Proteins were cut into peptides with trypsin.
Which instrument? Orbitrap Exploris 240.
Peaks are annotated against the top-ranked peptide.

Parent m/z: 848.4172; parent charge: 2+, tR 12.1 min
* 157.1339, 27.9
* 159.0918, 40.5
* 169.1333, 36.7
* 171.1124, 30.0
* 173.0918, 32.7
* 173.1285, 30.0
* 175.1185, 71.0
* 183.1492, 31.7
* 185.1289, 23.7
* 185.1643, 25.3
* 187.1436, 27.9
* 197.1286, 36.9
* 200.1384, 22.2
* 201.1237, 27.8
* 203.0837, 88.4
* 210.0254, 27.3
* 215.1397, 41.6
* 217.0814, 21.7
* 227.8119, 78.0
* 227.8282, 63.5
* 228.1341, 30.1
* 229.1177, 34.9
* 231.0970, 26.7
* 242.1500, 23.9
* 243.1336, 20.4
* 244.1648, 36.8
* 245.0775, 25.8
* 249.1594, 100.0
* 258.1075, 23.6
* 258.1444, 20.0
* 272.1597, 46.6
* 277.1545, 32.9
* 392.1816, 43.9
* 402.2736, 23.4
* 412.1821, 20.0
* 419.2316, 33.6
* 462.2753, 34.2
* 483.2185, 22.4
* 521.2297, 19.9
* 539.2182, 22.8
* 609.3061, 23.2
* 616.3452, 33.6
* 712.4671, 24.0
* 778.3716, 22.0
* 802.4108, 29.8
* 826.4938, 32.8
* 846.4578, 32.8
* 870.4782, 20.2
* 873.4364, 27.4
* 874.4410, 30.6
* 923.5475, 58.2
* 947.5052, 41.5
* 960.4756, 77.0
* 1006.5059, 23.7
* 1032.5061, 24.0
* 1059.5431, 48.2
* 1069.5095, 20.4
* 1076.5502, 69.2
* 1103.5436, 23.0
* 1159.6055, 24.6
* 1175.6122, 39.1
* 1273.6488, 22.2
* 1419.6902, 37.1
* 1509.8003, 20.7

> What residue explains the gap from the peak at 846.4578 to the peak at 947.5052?
The separation is 101.0474, consistent with threonine (T) at residue mass 101.0477.

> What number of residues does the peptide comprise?
15 residues long.

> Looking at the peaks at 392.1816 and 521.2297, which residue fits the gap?
The observed gap, 129.0481, agrees with the residue mass of glutamate (E), 129.0426.

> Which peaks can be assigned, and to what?
402.2736 (y4) | 846.4578 (y8) | 947.5052 (y9) | 1076.5502 (y10) | 1175.6122 (y11) | 1419.6902 (y13) | 277.1545 (b2) | 392.1816 (b3) | 521.2297 (b4) | 200.1384 (y2-H2O) | 201.1237 (y2-NH3) | 249.1594 (a2)

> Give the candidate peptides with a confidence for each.
#1 YLDEVETDLDTALAK [99%]